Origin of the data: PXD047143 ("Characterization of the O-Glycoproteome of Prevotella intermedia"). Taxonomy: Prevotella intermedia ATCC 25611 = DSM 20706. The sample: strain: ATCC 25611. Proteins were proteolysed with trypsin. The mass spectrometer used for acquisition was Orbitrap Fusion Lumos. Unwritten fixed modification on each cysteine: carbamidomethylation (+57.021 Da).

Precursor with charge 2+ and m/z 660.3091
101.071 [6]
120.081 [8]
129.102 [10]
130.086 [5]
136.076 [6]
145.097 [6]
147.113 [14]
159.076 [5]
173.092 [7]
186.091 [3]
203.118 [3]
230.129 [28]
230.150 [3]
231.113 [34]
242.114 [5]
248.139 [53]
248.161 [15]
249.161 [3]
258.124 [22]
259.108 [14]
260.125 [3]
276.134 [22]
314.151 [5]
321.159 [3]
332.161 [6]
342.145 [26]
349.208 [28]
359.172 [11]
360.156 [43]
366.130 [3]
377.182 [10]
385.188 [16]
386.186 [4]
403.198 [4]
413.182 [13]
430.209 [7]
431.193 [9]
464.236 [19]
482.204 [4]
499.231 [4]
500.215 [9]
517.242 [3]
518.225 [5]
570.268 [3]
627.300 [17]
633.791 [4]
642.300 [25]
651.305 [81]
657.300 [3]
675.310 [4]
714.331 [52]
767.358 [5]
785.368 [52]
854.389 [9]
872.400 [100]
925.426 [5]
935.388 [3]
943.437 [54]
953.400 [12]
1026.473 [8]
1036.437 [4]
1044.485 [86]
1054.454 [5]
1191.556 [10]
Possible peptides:
1) QFTASASYDTTK - firm, 99%
Modified residues: none; Formula: C57H86N14O22; Explained intensity: 80%; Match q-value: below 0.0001
Peak labels: {"y8": 872.400, "y10": 1044.485, "prec-H2O(2+)": 651.305, "y9": 943.437, "a2": 248.139, "y6": 714.331, "y7": 785.368, "b3-NH3": 360.156, "y3": 349.208, "b2": 276.134, "b2-H2O": 258.124, "y4": 464.236, "y5": 627.300, "y2": 248.161, "y1": 147.113, "b2-NH3": 259.108, "b9-H2O": 953.400, "b3-H2O": 359.172, "y1-H2O": 129.102, "y11": 1191.556, "b3": 377.182, "y8-H2O": 854.389, "b4-NH3": 431.193, "y10-H2O": 1026.473, "immonium F": 120.081, "b4-H2O": 430.209, "internal TA": 173.092, "internal TA-CO": 145.097, "immonium Y": 136.076, "a1": 101.071, "internal AS": 159.076, "b5-NH3": 518.225, "y9-H2O": 925.426, "b10-H2O": 1054.454, "y7-H2O": 767.358, "internal TAS-H2O": 242.114, "y1-NH3": 130.086, "b7-H2O": 675.310, "b5-H2O": 517.242, "internal TAS": 260.125, "y2-H2O": 230.150, "internal SYD": 366.130}